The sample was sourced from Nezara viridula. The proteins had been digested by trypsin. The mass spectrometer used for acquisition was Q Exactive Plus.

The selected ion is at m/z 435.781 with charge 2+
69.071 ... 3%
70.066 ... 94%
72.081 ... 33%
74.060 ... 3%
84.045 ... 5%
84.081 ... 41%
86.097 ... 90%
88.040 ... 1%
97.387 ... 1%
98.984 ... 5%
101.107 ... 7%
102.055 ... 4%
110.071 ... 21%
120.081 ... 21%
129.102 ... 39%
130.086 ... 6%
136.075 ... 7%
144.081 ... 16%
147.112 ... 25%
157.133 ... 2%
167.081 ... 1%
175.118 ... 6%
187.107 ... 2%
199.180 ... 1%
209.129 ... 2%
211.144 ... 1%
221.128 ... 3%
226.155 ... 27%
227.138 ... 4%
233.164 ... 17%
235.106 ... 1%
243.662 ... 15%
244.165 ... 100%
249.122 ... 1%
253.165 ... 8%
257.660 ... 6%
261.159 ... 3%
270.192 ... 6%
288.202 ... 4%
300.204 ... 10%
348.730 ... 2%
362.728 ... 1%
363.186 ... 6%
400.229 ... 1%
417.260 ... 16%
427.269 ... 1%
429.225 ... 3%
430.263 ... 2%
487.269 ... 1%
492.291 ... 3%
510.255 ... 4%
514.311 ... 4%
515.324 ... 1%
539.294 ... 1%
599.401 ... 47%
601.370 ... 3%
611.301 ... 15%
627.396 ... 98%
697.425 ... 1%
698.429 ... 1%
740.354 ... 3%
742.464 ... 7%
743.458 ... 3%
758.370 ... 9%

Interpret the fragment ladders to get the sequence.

In neutral form, the 2+ precursor at m/z 435.781 has a mass of 869.547 Da.

Reading from the C-terminal end, the y series starts at water plus a proton (19.018):
y1 147.112: +128.094 = K
y2 244.165: +97.053 = P
y(n) 601.370: +357.205 = a gap of unknown composition
What remains between the final y ion and the whole peptide (MH+)? 269.18 = maybe L/I + R; order not shown

From the N-terminus, the b series, with one proton (1.007) as its origin:
b2 270.192: +269.185 = maybe L/I + R; order not shown
b3 417.260: +147.068 = F
b4 514.311: +97.051 = P
b5 627.396: +113.085 = L/I
The last b ion falls 225.15 short of MH+ minus water, which corresponds to maybe K + P; order not shown

Result: {269.185}FPLPK, incomplete where a mass is shown. I and L are not distinguished.

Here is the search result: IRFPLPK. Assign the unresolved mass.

IR accounts for the 269.185 gap (calc. 269.185).
Peptide mass: 869.549 Da (calculated).

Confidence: 99%
Peak identities: 70.066: immonium P, 84.081: immonium K-NH3, 86.097: immonium L/I, 101.107: immonium K, 120.081: immonium F, 129.102: y1-H2O, 130.086: y1-NH3, 147.112: y1, 211.144: internal-PL, 226.155: y2-H2O, 227.138: y2-NH3, 244.165: y2, 253.165: b2-NH3, 257.660: b4 2+, 270.192: b2, 362.728: b6 2+, 400.229: b3-NH3, 417.260: b3, 427.269: precursor-NH3 2+, 514.311: b4, 599.401: a5, 601.370: y5, 627.396: b5
Further peaks fit a co-eluting peptide: IFTFSEK (2+, m/z 436.23): 261.159: b2, 363.186: y3, 510.255: y4, 611.301: y5, 758.370: y6